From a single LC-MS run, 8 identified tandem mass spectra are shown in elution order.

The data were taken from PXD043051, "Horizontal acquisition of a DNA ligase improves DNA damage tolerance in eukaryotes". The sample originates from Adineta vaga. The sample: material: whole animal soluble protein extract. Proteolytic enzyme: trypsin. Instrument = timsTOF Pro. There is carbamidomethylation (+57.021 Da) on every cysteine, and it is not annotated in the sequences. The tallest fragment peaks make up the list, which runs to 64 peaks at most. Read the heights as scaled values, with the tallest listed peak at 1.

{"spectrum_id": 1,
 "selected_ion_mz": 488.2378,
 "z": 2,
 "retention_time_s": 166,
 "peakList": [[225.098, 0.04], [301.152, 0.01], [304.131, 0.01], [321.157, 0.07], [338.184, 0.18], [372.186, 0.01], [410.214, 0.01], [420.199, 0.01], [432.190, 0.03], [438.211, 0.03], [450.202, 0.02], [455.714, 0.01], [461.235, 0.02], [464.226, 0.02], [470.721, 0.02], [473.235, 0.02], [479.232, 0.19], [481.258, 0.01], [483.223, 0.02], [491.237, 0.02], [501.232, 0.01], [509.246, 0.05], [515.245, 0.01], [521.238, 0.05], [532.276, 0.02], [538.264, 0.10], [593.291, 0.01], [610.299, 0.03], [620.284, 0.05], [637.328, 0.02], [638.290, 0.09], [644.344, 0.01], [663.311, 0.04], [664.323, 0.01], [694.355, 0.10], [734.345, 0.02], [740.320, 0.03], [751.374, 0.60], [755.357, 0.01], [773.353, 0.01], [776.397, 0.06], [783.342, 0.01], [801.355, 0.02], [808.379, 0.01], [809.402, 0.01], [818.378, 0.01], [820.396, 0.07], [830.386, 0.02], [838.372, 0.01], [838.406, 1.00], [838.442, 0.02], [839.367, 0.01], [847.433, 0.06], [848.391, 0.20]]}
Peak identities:
338.184	y2
538.264	y4
637.328	y5
694.355	y6
751.374	y7
838.406	y8
225.098	b2
438.211	b5
509.246	b6
638.290	b7
801.355	b8
321.157	y2-NH3
450.202	y3-NH3
521.238	y4-NH3
734.345	y7-NH3
820.396	y8-H2O
420.199	b5-H2O
491.237	b6-H2O
620.284	b7-H2O
783.342	b8-H2O
410.214	a5
610.299	a7
479.232	prec-H2O^2
301.152	int SGGV
Ranking: {"HSGGVAEYR": "secure"}

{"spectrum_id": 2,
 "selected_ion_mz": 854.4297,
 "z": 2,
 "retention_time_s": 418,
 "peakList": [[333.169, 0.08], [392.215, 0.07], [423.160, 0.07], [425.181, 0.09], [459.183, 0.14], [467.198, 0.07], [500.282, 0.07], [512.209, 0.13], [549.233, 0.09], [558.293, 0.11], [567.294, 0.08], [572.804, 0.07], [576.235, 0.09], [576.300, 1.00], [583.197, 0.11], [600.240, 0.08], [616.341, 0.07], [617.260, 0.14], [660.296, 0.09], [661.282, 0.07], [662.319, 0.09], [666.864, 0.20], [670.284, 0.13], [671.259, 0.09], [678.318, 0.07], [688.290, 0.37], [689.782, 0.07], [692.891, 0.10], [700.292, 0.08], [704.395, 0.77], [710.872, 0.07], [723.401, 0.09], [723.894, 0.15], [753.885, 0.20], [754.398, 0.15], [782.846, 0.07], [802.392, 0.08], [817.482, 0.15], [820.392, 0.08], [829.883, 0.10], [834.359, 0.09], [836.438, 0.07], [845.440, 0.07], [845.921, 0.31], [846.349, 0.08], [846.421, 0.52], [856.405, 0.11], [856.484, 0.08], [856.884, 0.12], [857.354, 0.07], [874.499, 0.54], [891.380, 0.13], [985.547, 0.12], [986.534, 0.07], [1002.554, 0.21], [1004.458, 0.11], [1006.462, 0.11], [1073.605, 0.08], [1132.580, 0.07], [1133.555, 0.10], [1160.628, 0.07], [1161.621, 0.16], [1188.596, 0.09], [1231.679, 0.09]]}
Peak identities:
392.215	y4
576.300	y6
704.395	y7
817.482	y8
874.499	y9
1002.554	y10
1073.605	y11
1160.628	y12
1231.679	y13
616.341	y13^2
666.864	y14^2
753.885	y16^2
834.359	b9
891.380	b10
1004.458	b11
1132.580	b12
558.293	y6-H2O
856.484	y9-H2O
985.547	y10-NH3
802.392	y17-NH3^2
459.183	b5-H2O
617.260	b7-H2O
688.290	b8-H2O
845.440	prec-H2O^2
845.921	prec-NH3^2
846.421	prec-NH3^2 iso1
Ranking: {"SNSSTASAQGIKPSASSK": "secure"}

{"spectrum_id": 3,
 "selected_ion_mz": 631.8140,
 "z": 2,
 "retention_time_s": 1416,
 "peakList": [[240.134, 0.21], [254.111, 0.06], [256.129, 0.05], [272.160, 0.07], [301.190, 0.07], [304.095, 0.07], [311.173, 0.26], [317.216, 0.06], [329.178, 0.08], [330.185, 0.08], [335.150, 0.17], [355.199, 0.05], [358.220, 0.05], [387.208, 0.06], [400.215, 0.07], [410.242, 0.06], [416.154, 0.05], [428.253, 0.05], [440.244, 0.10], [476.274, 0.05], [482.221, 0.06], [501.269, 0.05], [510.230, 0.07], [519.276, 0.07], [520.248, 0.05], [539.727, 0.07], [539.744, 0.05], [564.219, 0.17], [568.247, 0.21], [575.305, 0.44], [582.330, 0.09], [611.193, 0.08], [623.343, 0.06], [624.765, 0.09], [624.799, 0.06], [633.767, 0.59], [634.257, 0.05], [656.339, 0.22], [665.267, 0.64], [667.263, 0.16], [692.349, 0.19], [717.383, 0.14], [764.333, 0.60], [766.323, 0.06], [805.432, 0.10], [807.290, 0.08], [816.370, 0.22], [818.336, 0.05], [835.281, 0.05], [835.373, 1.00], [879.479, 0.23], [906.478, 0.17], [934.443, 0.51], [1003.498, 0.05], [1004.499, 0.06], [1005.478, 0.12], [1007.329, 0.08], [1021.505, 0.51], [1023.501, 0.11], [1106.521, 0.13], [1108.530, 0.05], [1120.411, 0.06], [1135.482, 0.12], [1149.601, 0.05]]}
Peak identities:
335.150	y2
564.219	y4
665.267	y5
764.333	y6
835.373	y7
934.443	y8
1005.478	y9
1106.521	y10
329.178	b4
428.253	b5
240.134	b3-H2O
311.173	b4-H2O
410.242	b5-H2O
272.160	int VTA
Ranking: {"GVTAVAVTNDCR": "secure"}

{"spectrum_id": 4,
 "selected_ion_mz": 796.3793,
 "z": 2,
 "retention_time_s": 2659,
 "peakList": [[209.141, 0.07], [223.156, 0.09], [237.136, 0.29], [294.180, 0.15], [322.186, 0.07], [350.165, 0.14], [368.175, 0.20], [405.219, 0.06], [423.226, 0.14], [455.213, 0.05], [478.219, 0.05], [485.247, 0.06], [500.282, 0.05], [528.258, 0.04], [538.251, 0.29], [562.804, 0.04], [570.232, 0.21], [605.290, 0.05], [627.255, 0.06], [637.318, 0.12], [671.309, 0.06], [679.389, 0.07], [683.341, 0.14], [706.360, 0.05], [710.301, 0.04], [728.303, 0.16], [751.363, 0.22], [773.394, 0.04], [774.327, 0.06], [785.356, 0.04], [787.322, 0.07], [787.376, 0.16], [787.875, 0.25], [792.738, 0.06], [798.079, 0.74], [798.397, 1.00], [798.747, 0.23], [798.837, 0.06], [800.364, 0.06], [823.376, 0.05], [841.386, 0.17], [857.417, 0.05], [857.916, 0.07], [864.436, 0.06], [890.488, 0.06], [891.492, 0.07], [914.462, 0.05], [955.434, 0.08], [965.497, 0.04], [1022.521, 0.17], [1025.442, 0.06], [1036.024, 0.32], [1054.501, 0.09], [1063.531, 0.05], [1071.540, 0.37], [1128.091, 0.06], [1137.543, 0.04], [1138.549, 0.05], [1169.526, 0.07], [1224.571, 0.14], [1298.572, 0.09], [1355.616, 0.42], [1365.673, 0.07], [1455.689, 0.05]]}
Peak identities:
294.180	y2
423.226	y3
538.251	y4
637.318	y5
751.363	y6
864.436	y7
965.497	y8
1022.521	y9
1137.543	y10
1224.571	y11
1355.616	y12
237.136	b2
368.175	b3
455.213	b4
570.232	b5
627.255	b6
728.303	b7
841.386	b8
955.434	b9
478.219	b9^2
1054.501	b10
1169.526	b11
1298.572	b12
405.219	y3-H2O
350.165	b3-H2O
710.301	b7-H2O
823.376	b8-H2O
209.141	a2
787.376	prec-H2O^2
787.875	prec-NH3^2
1138.549	y10 iso1
Ranking: {"HVMSDGTINVDEFK": "secure"}

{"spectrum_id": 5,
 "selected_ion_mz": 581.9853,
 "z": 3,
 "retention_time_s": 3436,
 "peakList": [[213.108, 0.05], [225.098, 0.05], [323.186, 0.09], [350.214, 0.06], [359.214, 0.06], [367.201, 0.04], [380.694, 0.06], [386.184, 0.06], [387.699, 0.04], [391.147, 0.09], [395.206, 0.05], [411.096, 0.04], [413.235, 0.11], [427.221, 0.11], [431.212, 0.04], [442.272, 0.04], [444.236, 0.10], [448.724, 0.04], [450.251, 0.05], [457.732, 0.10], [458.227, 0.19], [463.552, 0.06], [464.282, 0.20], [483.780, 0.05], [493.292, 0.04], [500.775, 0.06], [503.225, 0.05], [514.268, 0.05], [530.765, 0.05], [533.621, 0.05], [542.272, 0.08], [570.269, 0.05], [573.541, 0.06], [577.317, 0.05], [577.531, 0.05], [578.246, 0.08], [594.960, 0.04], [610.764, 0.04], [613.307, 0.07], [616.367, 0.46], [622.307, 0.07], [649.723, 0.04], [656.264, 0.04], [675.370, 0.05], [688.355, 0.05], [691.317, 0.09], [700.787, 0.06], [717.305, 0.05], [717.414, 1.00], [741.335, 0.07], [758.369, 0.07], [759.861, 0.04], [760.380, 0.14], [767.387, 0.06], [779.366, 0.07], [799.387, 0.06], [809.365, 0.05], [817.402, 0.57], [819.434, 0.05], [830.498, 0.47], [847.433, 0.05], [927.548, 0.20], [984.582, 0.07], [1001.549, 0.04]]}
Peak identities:
616.367	y5
717.414	y6
359.214	y6^2
830.498	y7
927.548	y8
464.282	y8^2
984.582	y9
413.235	b3
542.272	b4
613.307	b5
760.380	b6
380.694	b6^2
817.402	b7
457.732	b8^2
514.268	b9^2
622.307	b11^2
483.780	y9-H2O^2
799.387	b7-H2O
448.724	b8-H2O^2
427.221	int PITD
458.227	int TDLQ
Ranking: {"KHFEAFGPITDLQLK": "secure"}

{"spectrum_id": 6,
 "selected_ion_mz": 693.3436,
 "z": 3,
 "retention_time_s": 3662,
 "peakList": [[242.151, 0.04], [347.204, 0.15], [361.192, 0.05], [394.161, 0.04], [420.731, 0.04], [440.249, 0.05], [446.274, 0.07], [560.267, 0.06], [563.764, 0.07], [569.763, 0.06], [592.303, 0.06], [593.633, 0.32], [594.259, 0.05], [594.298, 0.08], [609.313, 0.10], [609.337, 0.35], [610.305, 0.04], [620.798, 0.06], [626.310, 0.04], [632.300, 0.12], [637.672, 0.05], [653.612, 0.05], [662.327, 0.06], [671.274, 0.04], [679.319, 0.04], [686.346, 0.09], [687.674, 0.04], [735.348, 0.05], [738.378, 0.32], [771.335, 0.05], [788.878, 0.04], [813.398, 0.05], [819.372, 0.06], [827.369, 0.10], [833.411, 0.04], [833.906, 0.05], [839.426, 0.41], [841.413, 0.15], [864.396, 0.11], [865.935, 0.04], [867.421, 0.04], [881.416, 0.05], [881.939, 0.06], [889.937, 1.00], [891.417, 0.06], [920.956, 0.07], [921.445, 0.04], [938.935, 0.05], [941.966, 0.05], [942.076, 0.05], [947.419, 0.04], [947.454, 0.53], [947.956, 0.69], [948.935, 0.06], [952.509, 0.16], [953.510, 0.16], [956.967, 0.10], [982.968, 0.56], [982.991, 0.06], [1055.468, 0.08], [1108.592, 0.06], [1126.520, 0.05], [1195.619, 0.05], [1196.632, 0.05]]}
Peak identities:
347.204	y3
446.274	y4
609.337	y5
738.378	y6
839.426	y7
952.509	y8
1108.592	y10
1195.619	y11
841.413	y15^2
889.937	y16^2
593.633	y16^3
947.454	y17^2
982.968	y18^2
1126.520	b11
563.764	b11^2
735.348	b14^2
592.303	y5-NH3
881.416	y16-NH3^2
938.935	y17-NH3^2
687.674	prec-NH3^3
394.161	int TEY
671.274	int PSFDHS
947.956	y17^2 iso1
953.510	y8 iso1
1196.632	y11 iso1
Ranking: {"IADPSFDHSGVLTEYVATR": "secure"}

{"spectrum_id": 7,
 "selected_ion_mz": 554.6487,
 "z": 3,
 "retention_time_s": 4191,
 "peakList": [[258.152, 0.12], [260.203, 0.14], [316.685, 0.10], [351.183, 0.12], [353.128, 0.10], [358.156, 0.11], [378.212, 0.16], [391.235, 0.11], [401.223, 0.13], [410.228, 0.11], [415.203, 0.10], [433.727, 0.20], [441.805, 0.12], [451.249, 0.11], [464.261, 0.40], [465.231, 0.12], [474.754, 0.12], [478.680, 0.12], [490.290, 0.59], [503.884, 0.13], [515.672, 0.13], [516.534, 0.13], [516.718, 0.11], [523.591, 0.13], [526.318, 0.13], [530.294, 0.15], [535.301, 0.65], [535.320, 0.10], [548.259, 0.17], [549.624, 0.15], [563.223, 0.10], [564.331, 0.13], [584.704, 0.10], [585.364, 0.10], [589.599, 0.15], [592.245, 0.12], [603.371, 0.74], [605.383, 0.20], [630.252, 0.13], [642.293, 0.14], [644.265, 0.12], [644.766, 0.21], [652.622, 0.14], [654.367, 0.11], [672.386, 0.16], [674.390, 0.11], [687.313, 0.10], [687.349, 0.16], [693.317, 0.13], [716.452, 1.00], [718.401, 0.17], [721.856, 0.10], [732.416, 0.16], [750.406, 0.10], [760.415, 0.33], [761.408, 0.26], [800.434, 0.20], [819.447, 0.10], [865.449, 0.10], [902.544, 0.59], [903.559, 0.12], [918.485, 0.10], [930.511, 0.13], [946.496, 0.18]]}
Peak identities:
490.290	y4
603.371	y5
716.452	y6
902.544	y7
564.331	y9^2
351.183	b3
464.261	b4
535.301	b5
316.685	b6^2
760.415	b7
946.496	b8
530.294	b9^2
585.364	y5-H2O
465.231	b8-NH3^2
732.416	a7
Ranking: {"NVHLAPQWLITLEK": "secure"}

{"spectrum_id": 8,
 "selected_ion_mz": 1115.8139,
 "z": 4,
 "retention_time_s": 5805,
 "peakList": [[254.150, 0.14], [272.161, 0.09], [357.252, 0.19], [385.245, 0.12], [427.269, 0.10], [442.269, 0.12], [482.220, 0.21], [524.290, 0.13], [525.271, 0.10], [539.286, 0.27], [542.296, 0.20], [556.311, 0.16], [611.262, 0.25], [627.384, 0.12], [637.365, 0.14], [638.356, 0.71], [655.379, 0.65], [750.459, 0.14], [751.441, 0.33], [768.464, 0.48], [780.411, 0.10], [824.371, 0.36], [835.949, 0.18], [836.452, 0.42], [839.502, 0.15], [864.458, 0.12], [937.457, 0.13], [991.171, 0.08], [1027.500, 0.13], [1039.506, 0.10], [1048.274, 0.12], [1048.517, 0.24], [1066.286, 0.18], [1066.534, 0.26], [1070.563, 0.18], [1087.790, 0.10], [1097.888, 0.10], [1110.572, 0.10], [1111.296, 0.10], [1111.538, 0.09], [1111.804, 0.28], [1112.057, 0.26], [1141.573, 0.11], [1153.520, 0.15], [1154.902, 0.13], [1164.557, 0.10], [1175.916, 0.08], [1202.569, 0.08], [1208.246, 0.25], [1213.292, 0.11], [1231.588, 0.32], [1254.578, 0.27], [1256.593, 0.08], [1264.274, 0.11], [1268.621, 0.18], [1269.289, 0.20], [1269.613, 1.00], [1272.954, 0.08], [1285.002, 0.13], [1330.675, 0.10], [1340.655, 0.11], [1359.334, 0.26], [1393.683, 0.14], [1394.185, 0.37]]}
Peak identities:
482.220	y3
611.262	y4
824.371	y6
937.457	y7
1153.520	y9
1254.578	y10
1048.517	y17^2
1268.621	y21^2
1393.683	y23^2
1231.588	y31^3
1269.289	y32^3
1359.334	y35^3
272.161	b3
385.245	b4
442.269	b5
556.311	b6
655.379	b7
768.464	b8
839.502	b9
1141.573	b31^3
1039.506	y17-H2O^2
254.150	b3-H2O
539.286	b6-NH3
637.365	b7-H2O
638.356	b7-NH3
750.459	b8-H2O
751.441	b8-NH3
357.252	a4
627.384	a7
1111.296	prec-H2O^4
1111.538	prec-H2O^4 iso1
1394.185	y23^2 iso1
Ranking: {"LSALGNVIACNDYVALIHPDLDKETEQILTDTLNVECFR": "probable"}